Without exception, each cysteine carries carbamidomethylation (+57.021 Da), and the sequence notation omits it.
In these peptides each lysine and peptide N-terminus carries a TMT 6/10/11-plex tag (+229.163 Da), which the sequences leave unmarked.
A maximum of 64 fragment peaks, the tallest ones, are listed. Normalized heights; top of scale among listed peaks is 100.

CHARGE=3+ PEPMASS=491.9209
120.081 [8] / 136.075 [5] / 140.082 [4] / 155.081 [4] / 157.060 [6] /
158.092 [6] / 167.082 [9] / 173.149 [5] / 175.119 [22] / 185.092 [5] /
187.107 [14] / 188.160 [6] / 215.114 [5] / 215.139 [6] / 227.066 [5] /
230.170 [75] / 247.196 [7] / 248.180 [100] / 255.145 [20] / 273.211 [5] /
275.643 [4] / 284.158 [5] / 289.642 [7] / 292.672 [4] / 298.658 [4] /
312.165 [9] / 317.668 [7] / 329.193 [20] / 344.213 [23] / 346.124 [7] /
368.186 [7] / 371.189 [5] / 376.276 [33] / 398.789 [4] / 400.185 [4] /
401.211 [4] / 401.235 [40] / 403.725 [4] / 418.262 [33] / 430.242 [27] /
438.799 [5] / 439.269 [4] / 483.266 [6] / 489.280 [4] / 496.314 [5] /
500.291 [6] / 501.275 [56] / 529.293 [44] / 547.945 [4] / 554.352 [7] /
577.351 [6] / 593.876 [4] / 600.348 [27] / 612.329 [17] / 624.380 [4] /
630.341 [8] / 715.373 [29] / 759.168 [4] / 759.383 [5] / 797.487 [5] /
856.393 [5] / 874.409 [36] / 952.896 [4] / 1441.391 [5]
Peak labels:
175.119  y1+
329.193  y3+
430.242  y4+
501.275  y5+
600.348  y6+
715.373  y7+
344.213  b1+
401.235  b2+
529.293  b3+
630.341  b4+
759.383  b5+
874.409  b6+
158.092  y1-NH3+
255.145  y2-NH3+
312.165  y3-NH3+
483.266  y5-H2O+
612.329  b4-H2O+
856.393  b6-H2O+
155.081  int. GP
346.124  int. TED
230.170  intact tag
Candidate peptides: {"NGQTEDVATGPR": 0.99}
Modified residues: only the fixed ones; Backbone bonds with an ion: 10 of 11; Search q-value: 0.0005; Source protein: Biorientation of chromosomes in cell division protein 1-like 1 (BOD1L1, Q8NFC6); Species: Homo sapiens; Precursor neutral mass: 1472.741 Da; Stretches of unproven order: G10-P11

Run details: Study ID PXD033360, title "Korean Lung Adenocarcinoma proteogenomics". The biological source of the sample is Homo sapiens. Recorded for this sample: material: lung tissue; clinical group: never-smoker lung adenocarcinoma without EGFR or ALK alteration; extract: tryptic peptides, high-pH reversed-phase fraction, global proteome; fraction: 4. The digestion used trypsin. MS/MS on Q Exactive, fragmentation by HCD.